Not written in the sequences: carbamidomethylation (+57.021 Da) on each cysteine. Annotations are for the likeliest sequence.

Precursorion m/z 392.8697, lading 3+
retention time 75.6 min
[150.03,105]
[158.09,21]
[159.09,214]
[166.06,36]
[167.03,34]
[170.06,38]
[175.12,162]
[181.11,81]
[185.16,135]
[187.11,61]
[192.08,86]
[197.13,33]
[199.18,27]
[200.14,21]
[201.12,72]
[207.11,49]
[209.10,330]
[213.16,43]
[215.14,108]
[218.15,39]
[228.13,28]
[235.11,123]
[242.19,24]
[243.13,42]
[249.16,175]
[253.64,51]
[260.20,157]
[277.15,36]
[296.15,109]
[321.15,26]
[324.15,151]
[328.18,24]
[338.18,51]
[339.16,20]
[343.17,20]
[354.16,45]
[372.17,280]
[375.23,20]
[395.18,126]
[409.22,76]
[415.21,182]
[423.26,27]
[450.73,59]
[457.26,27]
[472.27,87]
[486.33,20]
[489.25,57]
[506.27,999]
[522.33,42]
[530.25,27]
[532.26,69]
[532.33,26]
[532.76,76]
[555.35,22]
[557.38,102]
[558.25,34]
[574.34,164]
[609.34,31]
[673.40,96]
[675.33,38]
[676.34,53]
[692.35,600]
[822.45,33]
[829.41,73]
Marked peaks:
| m/z | ion |
|---|---|
| 175.12 | y1 |
| 338.18 | y2 |
| 409.22 | y3 |
| 506.27 | y4 |
| 253.64 | y4^2+ |
| 692.35 | y5 |
| 829.41 | y6 |
| 415.21 | y6^2+ |
| 450.73 | y7^2+ |
| 532.26 | y8^2+ |
| 277.15 | b2 |
| 158.09 | y1-NH3 |
| 321.15 | y2-NH3 |
| 489.25 | y4-NH3 |
| 675.33 | y5-NH3 |
| 249.16 | a2 |
| 181.11 | int. AH-CO |
| 207.11 | int. YA-CO |
| 209.10 | int. AH |
| 235.11 | int. YA |
| 296.15 | int. HW-CO |
| 324.15 | int. HW |
| 372.17 | int. YAH |
| 395.18 | int. AHW |
| 558.25 | int. YAHW |
| 159.09 | W immonium |
| 532.76 | y8^2+ M+1 |
Interpretation: LYAHWPAYR (99%)
Modified residues: none; Chemical formula: C58H77N15O12; Calculated monoisotopic mass: 1175.5876 Da; Error: -0.3 ppm; Bonds covered: 8 of 8; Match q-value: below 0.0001; Protein's organism: Aquifex aeolicus

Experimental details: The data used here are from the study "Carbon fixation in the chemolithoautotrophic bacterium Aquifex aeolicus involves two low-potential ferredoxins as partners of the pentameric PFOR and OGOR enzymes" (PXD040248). The material is from Aquifex aeolicus. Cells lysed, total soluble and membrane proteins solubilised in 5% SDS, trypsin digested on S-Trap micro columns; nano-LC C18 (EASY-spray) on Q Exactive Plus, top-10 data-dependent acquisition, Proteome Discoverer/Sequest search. Sample conditions: strain: VF5; material: cells; medium: SME mineral medium with thiosulfate under H2/CO2; time: late exponential phase; extract: total protein extract (5% SDS), S-Trap digestion. Protease for the digest: trypsin. Method used for fragmentation: HCD.